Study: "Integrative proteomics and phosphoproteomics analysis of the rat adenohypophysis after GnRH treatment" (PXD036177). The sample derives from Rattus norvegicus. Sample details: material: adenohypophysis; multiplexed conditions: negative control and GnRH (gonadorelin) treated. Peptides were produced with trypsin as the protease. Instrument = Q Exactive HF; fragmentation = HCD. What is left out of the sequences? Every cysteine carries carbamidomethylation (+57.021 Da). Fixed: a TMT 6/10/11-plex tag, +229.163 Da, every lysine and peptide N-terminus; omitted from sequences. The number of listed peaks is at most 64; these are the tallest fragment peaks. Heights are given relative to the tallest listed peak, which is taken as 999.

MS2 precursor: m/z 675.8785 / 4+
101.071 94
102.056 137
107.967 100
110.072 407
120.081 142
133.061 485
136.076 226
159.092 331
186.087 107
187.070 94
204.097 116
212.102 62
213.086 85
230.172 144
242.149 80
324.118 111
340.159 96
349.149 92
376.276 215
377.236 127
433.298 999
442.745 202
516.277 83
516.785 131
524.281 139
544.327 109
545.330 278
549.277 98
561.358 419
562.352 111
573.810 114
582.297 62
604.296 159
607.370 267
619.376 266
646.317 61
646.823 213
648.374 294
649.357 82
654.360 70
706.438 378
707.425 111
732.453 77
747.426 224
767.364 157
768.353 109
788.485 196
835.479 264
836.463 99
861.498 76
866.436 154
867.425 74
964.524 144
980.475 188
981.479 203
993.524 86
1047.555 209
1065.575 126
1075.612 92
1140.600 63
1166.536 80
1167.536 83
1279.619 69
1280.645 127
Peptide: TYIVEETVGQYLSSINLQGK
Confidence in the match: 99%
Mods: only the fixed ones | Bond coverage: 9 of 19 | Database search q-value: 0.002 | From protein: Protein odr-4 homolog (Odr4, A0A8I6AVP7) | Taxon: Rattus norvegicus | Measured neutral mass: 2699.485 Da
Peak annotations: immonium Q = 101.071, immonium E = 102.056, immonium Y = 136.076, whole tag = 230.172, int GQY = 349.149, y1 = 376.276, y2 = 433.298, y3-NH3 = 544.327, y3 = 561.358, b3 = 607.370, b4 = 706.438, y5 = 788.485, b5 = 835.479, b6 = 964.524, b7 = 1065.575